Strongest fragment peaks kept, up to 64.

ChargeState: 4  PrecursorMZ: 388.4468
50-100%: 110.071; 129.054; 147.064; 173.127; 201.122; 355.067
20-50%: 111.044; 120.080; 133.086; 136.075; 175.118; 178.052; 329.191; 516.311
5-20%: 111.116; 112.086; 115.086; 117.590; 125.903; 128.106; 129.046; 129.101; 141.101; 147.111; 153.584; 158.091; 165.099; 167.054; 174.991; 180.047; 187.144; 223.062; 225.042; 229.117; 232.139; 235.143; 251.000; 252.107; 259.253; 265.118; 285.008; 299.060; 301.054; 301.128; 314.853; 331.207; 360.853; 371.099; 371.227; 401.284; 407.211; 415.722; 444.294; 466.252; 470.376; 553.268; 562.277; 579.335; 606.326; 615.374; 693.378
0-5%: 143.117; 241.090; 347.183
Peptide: SLDLEYHNLHPGR
Probability correct: 0.99
Mods: none | Elemental formula: C68H103N21O21 | Mass error: -3.6 ppm | Protein: Pup--protein ligase (NITMOv2_0805, A0A0K2G8H4) | Residues: 385-397 | Taxon: Nitrospira moscoviensis | Observed mass: 1549.758 Da | Order not shown by the fragments: S1-L2, D3-Y6
Peak labels: {"175.118": "y1+", "232.139": "y2+", "329.191": "y3+", "165.099": "y3++", "466.252": "y4+", "579.335": "y5+", "693.378": "y6+", "415.722": "y7++", "201.122": "b2+", "158.091": "y1-NH3+", "407.211": "y7-NH3++", "553.268": "y9-NH3++", "173.127": "a2+", "229.117": "internal-LD", "252.107": "internal-HN", "301.128": "internal-YH", "110.071": "H immonium", "112.086": "R-NH3 immonium", "136.075": "Y immonium"}

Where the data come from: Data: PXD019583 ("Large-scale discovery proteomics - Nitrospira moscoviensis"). Sampled organism(s): Nitrospira moscoviensis. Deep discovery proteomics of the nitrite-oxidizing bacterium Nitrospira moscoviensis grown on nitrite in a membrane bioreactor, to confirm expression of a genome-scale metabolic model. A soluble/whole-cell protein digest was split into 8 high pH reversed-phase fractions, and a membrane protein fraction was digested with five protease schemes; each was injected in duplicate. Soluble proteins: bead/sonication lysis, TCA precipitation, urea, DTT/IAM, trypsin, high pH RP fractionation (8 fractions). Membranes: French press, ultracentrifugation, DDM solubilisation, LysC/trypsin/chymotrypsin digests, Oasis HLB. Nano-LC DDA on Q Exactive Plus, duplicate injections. Conditions of this sample: run type: fraction series; strain: M-1; genome: NZ_CP011801.1; material: cells; medium: NOB mineral salts medium with nitrite; setting: membrane bioreactor, steady state; extract: soluble protein fraction, high pH reversed-phase fractionated; fraction: high pH fraction 4. The proteins underwent trypsin digestion.